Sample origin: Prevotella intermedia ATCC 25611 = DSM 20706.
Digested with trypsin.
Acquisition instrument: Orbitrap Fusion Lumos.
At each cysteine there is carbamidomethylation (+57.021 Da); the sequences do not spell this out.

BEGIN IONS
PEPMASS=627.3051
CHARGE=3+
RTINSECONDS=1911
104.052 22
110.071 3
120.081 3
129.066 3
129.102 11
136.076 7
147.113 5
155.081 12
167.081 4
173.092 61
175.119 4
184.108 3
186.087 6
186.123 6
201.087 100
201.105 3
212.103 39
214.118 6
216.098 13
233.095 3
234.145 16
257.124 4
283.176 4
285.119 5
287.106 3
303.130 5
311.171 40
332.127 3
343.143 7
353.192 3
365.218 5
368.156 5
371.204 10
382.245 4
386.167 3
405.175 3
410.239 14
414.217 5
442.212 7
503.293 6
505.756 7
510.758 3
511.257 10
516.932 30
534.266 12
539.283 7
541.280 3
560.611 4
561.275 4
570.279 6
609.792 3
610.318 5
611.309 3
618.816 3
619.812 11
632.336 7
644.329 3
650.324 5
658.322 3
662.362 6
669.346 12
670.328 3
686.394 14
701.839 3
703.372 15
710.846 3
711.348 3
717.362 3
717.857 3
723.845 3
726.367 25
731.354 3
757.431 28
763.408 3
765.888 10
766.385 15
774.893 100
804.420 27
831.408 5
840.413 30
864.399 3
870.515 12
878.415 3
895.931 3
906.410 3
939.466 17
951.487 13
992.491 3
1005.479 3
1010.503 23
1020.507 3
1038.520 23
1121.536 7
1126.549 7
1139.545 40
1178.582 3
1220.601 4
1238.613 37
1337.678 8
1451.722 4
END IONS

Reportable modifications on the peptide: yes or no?
None.

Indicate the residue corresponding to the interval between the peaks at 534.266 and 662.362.
The interval measures 128.096 and matches lysine (K), residue mass 128.095.

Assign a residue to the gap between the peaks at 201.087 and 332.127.
With a residue mass of 131.040, methionine (M) matches the gap of 131.040.

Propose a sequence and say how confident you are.
#1 AEMPNVVEAYNKYHSK (0.99)

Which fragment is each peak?
b2 at 201.087 | y13 2+ at 774.893 | a2 at 173.092 | y9 at 1139.545 | internal PNV at 311.171 | internal PN at 212.103 | y10 at 1238.613 | y14 2+ at 840.413 | y13 3+ at 516.932 | y12 2+ at 726.367 | y8 at 1010.503 | M immonium at 104.052 | y7 at 939.466 | y2 at 234.145 | y13-NH3 2+ at 766.385 | internal PNVV at 410.239 | y11 2+ at 669.346 | y4 at 534.266 | y10 2+ at 619.812 | y1-H2O at 129.102 | y13-H2O 2+ at 765.888 | y3 at 371.204 | y11 at 1337.678 | internal MPNV at 442.212 | internal MPN at 343.143 | y9-H2O at 1121.536 | Y immonium at 136.076 | internal PNVVE at 539.283 | y8 2+ at 505.756 | internal NV-CO at 186.123 | internal NV at 214.118 | y9 2+ at 570.279 | y5 at 662.362 | y1 at 147.113 | y14-H2O 2+ at 831.408 | internal PNVVEA at 610.318 | y12 at 1451.722 | y9-H2O 2+ at 561.275 | y10-H2O at 1220.601 | y14 3+ at 560.611 | y12-NH3 2+ at 717.857 | y3-H2O at 353.192 | internal PN-CO at 184.108 | b3 at 332.127 | y8-H2O at 992.491 | y15-H2O 2+ at 895.931 | y12-H2O 2+ at 717.362 | H immonium at 110.071
Looks chimeric with: TNSFTAELQSR (2+, m/z 627.31): y1 at 175.119 | b2 at 216.098 | b3 at 303.130 | y4 at 503.293 | y5 at 632.336 | y6 at 703.372 | y7 at 804.420 | y8 at 951.487 | y9 at 1038.520